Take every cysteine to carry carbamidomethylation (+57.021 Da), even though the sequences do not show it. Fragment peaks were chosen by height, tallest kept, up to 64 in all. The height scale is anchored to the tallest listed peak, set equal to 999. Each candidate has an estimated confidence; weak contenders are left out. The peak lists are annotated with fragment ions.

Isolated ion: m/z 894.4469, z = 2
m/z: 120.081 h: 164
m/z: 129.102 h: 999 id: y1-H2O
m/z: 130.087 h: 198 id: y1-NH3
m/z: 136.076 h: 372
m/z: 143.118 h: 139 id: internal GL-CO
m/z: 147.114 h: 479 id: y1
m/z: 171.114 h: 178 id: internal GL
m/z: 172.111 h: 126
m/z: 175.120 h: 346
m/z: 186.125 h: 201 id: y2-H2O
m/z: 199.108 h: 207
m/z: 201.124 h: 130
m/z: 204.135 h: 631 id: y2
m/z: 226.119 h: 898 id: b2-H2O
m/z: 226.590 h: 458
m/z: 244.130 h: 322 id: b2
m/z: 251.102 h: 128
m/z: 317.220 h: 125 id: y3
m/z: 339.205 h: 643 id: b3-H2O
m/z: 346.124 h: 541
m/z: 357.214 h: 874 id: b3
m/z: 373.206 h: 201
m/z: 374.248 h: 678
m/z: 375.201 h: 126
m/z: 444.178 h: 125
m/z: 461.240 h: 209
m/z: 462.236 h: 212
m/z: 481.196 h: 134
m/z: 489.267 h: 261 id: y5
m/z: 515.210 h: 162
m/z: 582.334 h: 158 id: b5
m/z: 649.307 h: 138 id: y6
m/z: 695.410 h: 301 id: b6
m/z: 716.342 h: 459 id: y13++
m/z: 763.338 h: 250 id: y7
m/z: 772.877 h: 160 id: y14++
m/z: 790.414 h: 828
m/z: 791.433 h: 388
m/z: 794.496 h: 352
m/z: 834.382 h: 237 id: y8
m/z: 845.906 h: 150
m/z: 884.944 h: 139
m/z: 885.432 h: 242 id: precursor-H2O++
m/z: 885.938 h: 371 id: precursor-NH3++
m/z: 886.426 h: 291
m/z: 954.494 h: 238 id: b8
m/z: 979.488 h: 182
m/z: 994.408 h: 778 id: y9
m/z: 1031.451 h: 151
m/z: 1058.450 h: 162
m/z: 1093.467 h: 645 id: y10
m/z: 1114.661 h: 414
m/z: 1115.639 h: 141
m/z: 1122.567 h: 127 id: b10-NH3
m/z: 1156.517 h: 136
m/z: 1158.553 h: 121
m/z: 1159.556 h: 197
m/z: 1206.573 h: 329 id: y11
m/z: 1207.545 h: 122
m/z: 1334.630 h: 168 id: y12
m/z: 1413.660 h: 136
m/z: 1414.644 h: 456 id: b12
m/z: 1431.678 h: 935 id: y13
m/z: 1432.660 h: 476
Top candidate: KDLPQIVCANCN[+0.9840]GLGK
Confidence: firm
Modifications: deamidation on N12
Monoisotopic mass: 1786.8706 Da
Explained intensity: 58%
Cleavages seen: 14 of 15
Precursor neutral mass: 1786.879 Da

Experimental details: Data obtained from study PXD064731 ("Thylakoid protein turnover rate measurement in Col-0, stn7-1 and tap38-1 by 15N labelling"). The sample was prepared from Arabidopsis thaliana. Conditions of this sample: strain: Col-0; genotype: wild type; treatment: 15N metabolic labelling. Protease used: trypsin. The spectra come from Orbitrap Exploris 240, and fragmentation was by HCD.